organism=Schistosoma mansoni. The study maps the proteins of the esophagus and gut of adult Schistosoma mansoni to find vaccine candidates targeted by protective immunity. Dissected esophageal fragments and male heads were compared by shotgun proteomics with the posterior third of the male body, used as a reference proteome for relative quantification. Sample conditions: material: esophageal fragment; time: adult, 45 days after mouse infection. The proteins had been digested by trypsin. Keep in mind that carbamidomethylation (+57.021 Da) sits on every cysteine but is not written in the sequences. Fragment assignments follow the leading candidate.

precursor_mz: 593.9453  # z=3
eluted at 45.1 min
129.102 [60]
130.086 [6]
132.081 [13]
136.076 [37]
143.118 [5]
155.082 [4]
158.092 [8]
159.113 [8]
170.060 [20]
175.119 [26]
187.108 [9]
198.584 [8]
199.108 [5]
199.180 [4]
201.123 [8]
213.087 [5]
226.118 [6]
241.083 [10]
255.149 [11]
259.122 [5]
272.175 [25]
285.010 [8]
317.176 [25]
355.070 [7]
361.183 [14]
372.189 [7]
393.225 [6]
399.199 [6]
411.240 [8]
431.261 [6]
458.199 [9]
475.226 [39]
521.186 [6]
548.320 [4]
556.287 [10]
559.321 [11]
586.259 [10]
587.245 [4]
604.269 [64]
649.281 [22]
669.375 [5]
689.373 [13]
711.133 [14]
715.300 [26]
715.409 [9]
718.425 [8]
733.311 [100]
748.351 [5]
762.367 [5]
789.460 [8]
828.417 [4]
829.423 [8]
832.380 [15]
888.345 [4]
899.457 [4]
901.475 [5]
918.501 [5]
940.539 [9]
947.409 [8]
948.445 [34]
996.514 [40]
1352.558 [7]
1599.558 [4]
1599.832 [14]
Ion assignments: 175.119: y(1); 361.183: y(3); 475.226: y(4); 604.269: y(5); 733.311: y(6); 832.380: y(7); 947.409: y(8); 1352.558: y(11); 948.445: b(7); 158.092: y(1)-17; 458.199: y(4)-17; 586.259: y(5)-18; 587.245: y(5)-17; 715.300: y(6)-18; 411.240: b(3)-17; 272.175: a(2); 521.186: int. FEED
ID: WIKFEEDVEENGER, probability 0.99
Molecular formula: C78H114N20O28; Calculated monoisotopic mass: 1778.8111 Da; Precursor mass error: +1.6 ppm; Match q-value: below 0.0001; Measured neutral mass: 1778.814 Da; Residues whose order the peaks leave open: W1-K3, F4-E6, G12-E13